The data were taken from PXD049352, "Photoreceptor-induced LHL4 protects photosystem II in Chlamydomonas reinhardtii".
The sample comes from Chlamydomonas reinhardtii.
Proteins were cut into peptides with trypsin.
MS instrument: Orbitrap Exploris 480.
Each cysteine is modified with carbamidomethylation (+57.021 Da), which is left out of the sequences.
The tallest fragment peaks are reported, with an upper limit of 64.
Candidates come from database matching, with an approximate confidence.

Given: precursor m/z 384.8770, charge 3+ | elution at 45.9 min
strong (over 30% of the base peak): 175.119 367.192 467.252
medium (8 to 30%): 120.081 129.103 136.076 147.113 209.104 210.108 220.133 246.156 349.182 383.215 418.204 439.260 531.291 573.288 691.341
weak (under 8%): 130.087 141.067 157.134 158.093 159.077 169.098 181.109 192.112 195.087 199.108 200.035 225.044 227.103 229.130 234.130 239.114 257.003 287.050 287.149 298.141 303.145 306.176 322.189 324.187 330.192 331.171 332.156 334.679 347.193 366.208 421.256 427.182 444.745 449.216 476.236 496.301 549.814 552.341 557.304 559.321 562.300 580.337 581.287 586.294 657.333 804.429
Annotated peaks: Imm-F (120.081); y1-H2O (129.103); y1-NH3 (130.087); y1 (147.113); b3(2+) (234.130); y5(2+) (287.149); internal PEA (298.141); b2 (330.192); y3 (347.193); internal PEAE (427.182); a3 (439.260); b3 (467.252); y4 (476.236); a4 (552.341); y5 (573.288); b4 (580.337)
Best hit: (+26.02)-RFHLPEAEK
Estimated confidence: 70%
Other candidates: none in contention
Measured neutral mass: 1151.609 Da